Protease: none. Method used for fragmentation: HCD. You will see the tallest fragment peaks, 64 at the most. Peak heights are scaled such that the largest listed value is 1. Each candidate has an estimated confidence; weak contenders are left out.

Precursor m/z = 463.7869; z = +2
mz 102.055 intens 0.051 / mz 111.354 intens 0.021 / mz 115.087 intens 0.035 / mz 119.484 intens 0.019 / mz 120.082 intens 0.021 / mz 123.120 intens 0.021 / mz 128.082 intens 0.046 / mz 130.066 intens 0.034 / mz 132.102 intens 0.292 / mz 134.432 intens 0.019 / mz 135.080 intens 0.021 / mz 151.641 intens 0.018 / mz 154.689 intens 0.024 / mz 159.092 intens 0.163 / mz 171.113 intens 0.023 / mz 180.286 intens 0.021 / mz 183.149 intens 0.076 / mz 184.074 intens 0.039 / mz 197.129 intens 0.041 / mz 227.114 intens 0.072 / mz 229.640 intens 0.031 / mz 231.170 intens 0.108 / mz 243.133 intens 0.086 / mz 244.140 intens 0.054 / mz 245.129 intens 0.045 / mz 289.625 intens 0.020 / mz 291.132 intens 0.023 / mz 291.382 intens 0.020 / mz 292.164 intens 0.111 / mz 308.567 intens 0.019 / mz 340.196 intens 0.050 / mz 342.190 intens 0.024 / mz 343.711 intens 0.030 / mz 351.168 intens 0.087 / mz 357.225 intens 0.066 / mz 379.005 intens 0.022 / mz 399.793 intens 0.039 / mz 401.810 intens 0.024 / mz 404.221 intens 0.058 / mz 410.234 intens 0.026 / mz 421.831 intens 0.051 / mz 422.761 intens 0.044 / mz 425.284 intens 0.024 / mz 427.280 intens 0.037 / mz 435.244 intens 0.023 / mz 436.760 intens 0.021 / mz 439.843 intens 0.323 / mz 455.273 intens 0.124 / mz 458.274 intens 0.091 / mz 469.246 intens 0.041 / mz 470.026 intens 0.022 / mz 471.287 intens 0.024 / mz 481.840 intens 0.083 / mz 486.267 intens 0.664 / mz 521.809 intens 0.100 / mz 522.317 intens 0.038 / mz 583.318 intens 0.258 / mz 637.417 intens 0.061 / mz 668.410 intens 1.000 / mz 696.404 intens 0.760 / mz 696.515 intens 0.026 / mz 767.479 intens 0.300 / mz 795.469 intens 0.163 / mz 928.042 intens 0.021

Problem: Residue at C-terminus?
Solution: Leucine or isoleucine, written L/I.

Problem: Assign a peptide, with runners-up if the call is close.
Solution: {"SRLEPLVL": 0.99}

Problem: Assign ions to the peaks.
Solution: y1 at 132.102, y2 at 231.170, b2 at 244.140, b3 at 357.225, b4 at 486.267, b5 at 583.318, b5++ at 292.164, b6 at 696.404, b7 at 795.469, b2-NH3 at 227.114, b3-NH3 at 340.196, b4-NH3 at 469.246, a4 at 458.274, a6 at 668.410, a7 at 767.479, p-NH3++ at 455.273, LE internal at 243.133, imm(E) at 102.055

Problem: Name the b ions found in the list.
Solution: b2, b3, b4, b5, b6 and b7.

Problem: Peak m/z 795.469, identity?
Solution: The signal at m/z 795.469 corresponds to b7, namely the first 7 residues (SRLEPLV), charge 1+.

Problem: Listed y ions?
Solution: y1 and y2.

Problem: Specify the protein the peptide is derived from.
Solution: Dedicator of cytokinesis protein 8 (DOCK8, Q8NF50), residues 783 to 790.